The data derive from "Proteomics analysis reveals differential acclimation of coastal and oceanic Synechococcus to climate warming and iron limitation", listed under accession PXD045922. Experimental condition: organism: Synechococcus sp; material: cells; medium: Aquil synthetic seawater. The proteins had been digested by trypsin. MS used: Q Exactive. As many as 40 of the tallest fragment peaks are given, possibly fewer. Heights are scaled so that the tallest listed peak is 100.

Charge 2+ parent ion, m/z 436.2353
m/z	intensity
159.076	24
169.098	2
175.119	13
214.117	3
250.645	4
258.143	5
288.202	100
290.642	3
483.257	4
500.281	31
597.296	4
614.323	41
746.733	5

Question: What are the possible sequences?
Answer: TGVNPDIR, 99%

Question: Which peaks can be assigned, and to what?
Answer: 175.12 (y1), 288.20 (y2), 500.28 (y4), 250.65 (y4++), 614.32 (y5), 159.08 (b2), 258.14 (b3), 483.26 (y4-NH3), 597.30 (y5-NH3), 214.12 (internal-VN)